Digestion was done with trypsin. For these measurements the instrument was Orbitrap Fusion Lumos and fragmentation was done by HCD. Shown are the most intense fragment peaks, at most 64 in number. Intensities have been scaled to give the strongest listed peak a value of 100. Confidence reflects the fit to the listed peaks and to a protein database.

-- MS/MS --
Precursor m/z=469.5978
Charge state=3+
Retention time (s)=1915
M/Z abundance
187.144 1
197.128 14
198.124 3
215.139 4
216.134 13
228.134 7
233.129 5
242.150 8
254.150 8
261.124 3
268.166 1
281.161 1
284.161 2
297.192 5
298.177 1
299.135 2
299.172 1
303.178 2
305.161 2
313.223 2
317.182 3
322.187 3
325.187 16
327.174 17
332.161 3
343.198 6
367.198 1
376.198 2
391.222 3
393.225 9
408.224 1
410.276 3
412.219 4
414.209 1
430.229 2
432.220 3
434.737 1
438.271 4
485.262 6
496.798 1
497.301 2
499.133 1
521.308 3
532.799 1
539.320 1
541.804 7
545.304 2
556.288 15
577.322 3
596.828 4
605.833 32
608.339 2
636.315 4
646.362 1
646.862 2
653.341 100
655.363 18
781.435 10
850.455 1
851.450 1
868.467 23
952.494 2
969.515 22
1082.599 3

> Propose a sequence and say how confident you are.
PVGALTSKPYAFR
ID confidence: 99%

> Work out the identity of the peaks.
322.187 = y2, 393.225 = y3, 556.288 = y4, 653.341 = y5, 327.174 = y5(2+), 781.435 = y6, 391.222 = y6(2+), 868.467 = y7, 434.737 = y7(2+), 969.515 = y8, 485.262 = y8(2+), 1082.599 = y9, 541.804 = y9(2+), 577.322 = y10(2+), 605.833 = y11(2+), 655.363 = y12(2+), 197.128 = b2, 254.150 = b3, 325.187 = b4, 438.271 = b5, 539.320 = b6, 305.161 = y2-NH3, 376.198 = y3-NH3, 636.315 = y5-NH3, 850.455 = y7-H2O, 952.494 = y8-NH3, 532.799 = y9-H2O(2+), 596.828 = y11-H2O(2+), 646.362 = y12-H2O(2+), 521.308 = b6-H2O, 608.339 = b7-H2O, 297.192 = a4, 410.276 = a5, 187.144 = int LT-CO, 198.124 = int SK-H2O, 215.139 = int LT, 216.134 = int SK, 228.134 = int VGA, 233.129 = int PY-CO, 242.150 = int GAL, 261.124 = int PY, 299.172 = int TSK-H2O, 317.182 = int TSK, 332.161 = int PYA, 343.198 = int GALT, 646.862 = y12-H2O(2+) isotope

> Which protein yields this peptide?
NADH-ubiquinone oxidoreductase 78 kDa subunit, mitochondrial (CTHT_0005960, G0RYA1, Chaetomium thermophilum), residues 239 to 251.